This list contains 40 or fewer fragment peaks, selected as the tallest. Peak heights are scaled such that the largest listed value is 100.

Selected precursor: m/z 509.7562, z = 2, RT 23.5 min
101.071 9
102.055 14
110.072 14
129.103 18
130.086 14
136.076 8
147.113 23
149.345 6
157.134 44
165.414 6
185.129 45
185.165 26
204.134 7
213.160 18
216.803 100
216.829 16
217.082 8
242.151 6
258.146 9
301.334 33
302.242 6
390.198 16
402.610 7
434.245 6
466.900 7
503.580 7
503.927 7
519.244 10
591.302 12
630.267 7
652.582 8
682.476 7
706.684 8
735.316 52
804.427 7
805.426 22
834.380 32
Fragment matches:
102.055: imm(E)
129.103: y_1-H2O
130.086: y_1-NH3
147.113: y_1
157.134: a_2
185.129: b_2
204.134: y_2
390.198: y_4
519.244: y_5
630.267: y_6-H2O
735.316: y_7
834.380: y_8
Candidate: ALVSEEGEGK
Probability: 0.99
Modified residues: none; Monoisotopic mass: 1017.4979 Da; Bonds covered: 6 of 9; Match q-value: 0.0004; Neutral mass: 1017.498 Da; Order taken from the database: A1-L2, S4-E5, G7-E8

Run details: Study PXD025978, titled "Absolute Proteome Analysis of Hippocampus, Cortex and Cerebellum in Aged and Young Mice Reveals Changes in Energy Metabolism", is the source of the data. Organism(s): Mus musculus. Sample conditions: strain: C57BL/10J; extract: SDS lysate, MED FASP LysC and trypsin digest. Peptides were generated by digestion with trypsin. The fragmentation method was HCD, and the measurements were made on Q Exactive HF.